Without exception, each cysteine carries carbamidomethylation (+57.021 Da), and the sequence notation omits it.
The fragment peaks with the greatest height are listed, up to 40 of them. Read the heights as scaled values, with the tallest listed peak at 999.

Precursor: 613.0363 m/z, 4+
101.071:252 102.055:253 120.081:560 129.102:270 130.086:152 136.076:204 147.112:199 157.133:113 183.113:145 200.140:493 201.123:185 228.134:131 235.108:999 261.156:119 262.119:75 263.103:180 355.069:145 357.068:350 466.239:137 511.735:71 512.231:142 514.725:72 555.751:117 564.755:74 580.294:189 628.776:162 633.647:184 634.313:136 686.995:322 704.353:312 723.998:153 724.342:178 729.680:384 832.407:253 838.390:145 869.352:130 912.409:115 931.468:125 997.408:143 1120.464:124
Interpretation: DFQCPREEDIVEVQGSPRCK (probable)
Modifications: only the fixed ones | Chemical formula: C101H161N31O36S2 | Source protein: Proteoglycan 3 (PRG3, Q9Y2Y8) | Location: 89-108 | Taxon: Homo sapiens | Observed mass: 2448.116 Da | Residues whose order the peaks leave open: D1-F2, P5-I10, V11-E12, G15-C19
Interpreted peaks:
  101.071 Imm-Q
  102.055 Imm-E
  120.081 Imm-F
  129.102 y1-H2O
  130.086 y1-NH3
  147.112 y1
  200.140 int(VQ-CO)
  228.134 int(VQ)
  235.108 a2
  263.103 b2
  466.239 y8++
  580.294 y10++
  633.647 y16+++
  686.995 y17+++
  704.353 y6
  729.680 y18+++
  832.407 y7
  931.468 y8

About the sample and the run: The sample comes from Homo sapiens. Sample conditions: material: colorectal tissue, microdissected cells (FFPE); clinical group: normal mucosa. Protease for the digest: trypsin. The method of fragmentation was HCD.